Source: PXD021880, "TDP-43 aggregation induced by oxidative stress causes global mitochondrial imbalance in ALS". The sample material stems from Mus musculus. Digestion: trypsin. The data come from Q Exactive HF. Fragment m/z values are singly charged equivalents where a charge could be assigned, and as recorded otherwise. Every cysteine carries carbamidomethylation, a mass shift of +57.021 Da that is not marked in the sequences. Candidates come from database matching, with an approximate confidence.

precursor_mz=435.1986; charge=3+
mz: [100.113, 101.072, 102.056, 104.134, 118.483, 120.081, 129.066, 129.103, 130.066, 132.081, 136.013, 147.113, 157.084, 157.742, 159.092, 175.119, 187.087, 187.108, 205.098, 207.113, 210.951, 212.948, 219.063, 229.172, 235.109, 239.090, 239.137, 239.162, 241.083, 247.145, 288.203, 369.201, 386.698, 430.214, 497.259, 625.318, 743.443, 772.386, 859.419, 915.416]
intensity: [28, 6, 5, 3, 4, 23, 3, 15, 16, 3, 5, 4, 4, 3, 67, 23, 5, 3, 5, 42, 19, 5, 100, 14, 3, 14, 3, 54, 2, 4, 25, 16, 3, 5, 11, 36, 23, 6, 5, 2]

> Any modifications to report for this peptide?
No, none to report.

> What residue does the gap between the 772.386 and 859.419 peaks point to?
The residue mass of serine (S) is 87.032, which matches the gap of 87.033.

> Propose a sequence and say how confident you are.
- EEWSFGAQGHR [99%]

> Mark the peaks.
159.09 [immonium W], 625.32 [y(6)], 120.08 [immonium F], 175.12 [y(1)], 369.20 [y(3)], 497.26 [y(4)], 772.39 [y(7)], 101.07 [immonium Q], 859.42 [y(8)], 102.06 [a(1)], 430.21 [y(8)++], 386.70 [y(7)++], 241.08 [b(2)-H2O]

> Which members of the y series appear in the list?
y1, y3, y4, y6, y7 and y8.

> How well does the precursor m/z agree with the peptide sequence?
From the calculated m/z, 435.1987, an error of -0.1 ppm follows.

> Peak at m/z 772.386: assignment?
m/z 772.386 is labelled y(7), which refers to the last 7 residues (FGAQGHR), charge 1+.

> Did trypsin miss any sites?
No missed cleavages.